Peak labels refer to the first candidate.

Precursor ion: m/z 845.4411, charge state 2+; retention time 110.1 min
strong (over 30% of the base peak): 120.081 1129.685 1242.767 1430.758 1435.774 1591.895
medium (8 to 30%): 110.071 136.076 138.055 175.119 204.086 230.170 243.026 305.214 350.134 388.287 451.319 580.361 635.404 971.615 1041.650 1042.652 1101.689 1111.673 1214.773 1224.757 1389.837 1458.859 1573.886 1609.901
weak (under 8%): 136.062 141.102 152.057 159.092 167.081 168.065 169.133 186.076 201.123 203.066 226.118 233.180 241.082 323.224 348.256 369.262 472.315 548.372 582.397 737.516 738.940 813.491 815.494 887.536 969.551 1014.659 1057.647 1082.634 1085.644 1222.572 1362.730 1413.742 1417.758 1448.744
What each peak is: 120.081 (Imm-F), 203.066 (y2-H3PO4), 305.214 (cleaved tag), 350.134 (y3-H3PO4), 737.516 (b1), 971.615 (b3), 1014.659 (a4), 1042.652 (b4), 1101.689 (a5), 1111.673 (b5-H2O), 1129.685 (b5), 1214.773 (a6), 1224.757 (b6-H2O), 1242.767 (b6), 1389.837 (b7), 1458.859 (b8-H3PO4)
Putative IDs:
* [+304.2071]-K[+304.2071]SFASLFS[+79.9663]D, 99%
PTMs: a TMTpro tag on the N-terminus, a TMTpro tag on K1 and phosphorylation on S8; Formula: C62[13C]14H119N12[15N]4O24P; Calculated monoisotopic mass: 1688.8672 Da; Intensity explained: 34%; Backbone bonds with an ion: 6 of 8; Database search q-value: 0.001; Order not shown by the fragments: S2-F3, S8-D9

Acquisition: Species of origin: Rattus norvegicus. Sample conditions: material: hippocampus; time: aged (70 weeks old at start); extract: phosphopeptide enrichment; tmt mix: ethanol gavage and water gavage rats; fraction: 11. Digestion: trypsin. Run on Q Exactive HF.